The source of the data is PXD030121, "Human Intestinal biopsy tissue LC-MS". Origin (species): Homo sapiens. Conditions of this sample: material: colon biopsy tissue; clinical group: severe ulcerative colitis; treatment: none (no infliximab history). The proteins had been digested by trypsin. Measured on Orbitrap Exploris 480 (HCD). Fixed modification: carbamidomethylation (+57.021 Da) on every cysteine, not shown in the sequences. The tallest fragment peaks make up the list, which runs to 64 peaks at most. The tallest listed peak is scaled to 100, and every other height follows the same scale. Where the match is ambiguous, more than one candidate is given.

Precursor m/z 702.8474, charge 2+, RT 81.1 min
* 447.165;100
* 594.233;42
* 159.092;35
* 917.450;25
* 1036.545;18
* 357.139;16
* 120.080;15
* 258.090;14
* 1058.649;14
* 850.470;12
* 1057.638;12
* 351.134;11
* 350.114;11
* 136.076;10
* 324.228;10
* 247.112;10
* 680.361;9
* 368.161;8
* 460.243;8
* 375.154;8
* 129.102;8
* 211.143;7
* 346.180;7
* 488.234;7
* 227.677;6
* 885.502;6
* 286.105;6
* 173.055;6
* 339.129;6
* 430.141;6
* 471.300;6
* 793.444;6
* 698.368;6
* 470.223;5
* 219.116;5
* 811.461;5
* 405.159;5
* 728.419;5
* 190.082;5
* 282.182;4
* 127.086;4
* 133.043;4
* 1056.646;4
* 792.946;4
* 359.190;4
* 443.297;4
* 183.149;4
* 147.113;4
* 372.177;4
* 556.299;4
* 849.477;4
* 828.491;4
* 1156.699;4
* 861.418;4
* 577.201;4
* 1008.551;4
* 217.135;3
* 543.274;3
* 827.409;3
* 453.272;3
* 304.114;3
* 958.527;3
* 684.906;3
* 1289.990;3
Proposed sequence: ESSALPLLFPCGN (prob. 99%)
Elemental formula: C62H97N15O20S | Error: +3.4 ppm | Backbone bonds with an ion: 8 of 12 | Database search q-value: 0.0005 | Source protein: Uroporphyrinogen-III synthase (Mgu, P10746) | Residues: 133-145 | Protein's organism: Homo sapiens | Order not shown by the fragments: E1-S3, P6-L7, G12-N13
Annotation: 120.080 [immonium F]; 133.043 [immonium C(cam)]; 173.055 [y_2-NH3+]; 183.149 [int. LP-CO]; 190.082 [y_2+]; 211.143 [int. LP]; 258.090 [int. PC]; 282.182 [int. ALP]; 286.105 [b_3-H2O+]; 304.114 [b_3+]; 324.228 [int. LPL]; 350.114 [y_3+]; 357.139 [b_4-H2O+]; 359.190 [int. SSAL]; 375.154 [b_4+]; 405.159 [int. FPC]; 430.141 [y_4-NH3+]; 447.165 [y_4+]; 460.243 [a_5+]; 470.223 [b_5-H2O+]; 488.234 [b_5+]; 577.201 [y_5-NH3+]; 594.233 [y_5+]; 680.361 [b_7-H2O+]; 698.368 [b_7+]; 793.444 [b_8-H2O+]; 811.461 [b_8+]; 917.450 [y_8+]; 958.527 [b_9+]